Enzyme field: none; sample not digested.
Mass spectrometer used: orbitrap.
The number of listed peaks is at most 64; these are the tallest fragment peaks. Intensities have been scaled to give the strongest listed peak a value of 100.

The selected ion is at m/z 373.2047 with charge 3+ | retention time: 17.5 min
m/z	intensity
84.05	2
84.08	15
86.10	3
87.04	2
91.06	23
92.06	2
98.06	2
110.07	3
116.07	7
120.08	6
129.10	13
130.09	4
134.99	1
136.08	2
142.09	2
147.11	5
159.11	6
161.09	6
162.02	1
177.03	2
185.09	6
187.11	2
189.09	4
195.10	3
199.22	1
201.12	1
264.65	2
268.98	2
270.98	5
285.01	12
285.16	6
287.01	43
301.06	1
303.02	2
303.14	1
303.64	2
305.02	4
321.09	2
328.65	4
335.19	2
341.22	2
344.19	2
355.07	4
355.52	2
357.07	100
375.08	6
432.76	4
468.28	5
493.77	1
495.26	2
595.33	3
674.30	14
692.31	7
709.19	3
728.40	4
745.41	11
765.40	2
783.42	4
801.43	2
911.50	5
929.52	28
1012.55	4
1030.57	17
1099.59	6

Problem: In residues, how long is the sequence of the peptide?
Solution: Residue count: 9.

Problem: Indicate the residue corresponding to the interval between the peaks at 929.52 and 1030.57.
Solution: The residue matching the gap of 101.05 is threonine (T), residue mass 101.05.

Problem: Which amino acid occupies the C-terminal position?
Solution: K = lysine.

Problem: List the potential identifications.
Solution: STYRKFSTK
Conf.: high
Next best: -

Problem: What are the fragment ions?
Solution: Imm-K-NH3 at 84.08, y2-NH3++ at 116.07, Imm-F at 120.08, y1-H2O at 129.10, y1-NH3 at 130.09, Imm-Y at 136.08, y1 at 147.11, a2 at 161.09, b2 at 189.09, y3 at 335.19, y8+++ at 344.19, int YRKF at 595.33, b6-H2O at 765.40, b6 at 783.42, y7-H2O at 911.50, y7 at 929.52, y8 at 1030.57